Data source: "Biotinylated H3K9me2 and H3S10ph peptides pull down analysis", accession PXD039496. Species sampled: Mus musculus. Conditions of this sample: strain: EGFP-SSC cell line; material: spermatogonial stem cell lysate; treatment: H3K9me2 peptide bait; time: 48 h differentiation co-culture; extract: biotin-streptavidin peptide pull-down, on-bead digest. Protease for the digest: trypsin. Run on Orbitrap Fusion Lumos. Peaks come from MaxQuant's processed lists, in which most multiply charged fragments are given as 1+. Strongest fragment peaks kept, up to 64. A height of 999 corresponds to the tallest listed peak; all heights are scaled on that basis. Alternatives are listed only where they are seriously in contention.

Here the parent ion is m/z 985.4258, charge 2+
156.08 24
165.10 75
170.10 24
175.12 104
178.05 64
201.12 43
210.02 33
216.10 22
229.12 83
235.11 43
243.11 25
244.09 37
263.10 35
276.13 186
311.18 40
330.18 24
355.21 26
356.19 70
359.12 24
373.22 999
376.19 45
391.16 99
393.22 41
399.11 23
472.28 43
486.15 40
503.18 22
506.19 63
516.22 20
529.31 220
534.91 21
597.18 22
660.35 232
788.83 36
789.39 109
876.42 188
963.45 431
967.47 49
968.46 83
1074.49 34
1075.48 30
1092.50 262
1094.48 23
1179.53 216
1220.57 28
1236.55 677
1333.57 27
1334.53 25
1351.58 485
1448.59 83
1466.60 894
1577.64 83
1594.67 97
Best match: LDFQDDGSESSEMGVPTR, 0.99
Chemical formula: C80H124N22O34S
Error: -0.0 ppm
Intensity explained: 90%
Bond coverage: 15 of 17
Protein: MCG1035416 (mCG_1035416, A0ABJ3HKR0)
Residues: 179-196
Species: Mus musculus
Precursor neutral mass: 1968.837 Da
Assignments:
m/z 175.12: y1
m/z 201.12: a2
m/z 216.10: internal QD-CO
m/z 229.12: b2
m/z 235.11: internal DF-CO
m/z 244.09: internal QD
m/z 263.10: internal DF
m/z 276.13: internal FQ
m/z 355.21: y3-H2O
m/z 356.19: y3-NH3
m/z 359.12: internal QDD
m/z 373.22: y3
m/z 376.19: b3
m/z 391.16: internal DFQ
m/z 472.28: y4
m/z 506.19: internal DFQD
m/z 529.31: y5
m/z 660.35: y6
m/z 788.83: y15-H2O++
m/z 789.39: y7
m/z 876.42: y8
m/z 963.45: y9
m/z 1074.49: y10-H2O
m/z 1075.48: y10-NH3
m/z 1092.50: y10
m/z 1179.53: y11
m/z 1236.55: y12
m/z 1333.57: y13-H2O
m/z 1351.58: y13
m/z 1448.59: y14-H2O
m/z 1466.60: y14
m/z 1577.64: y15-NH3
m/z 1594.67: y15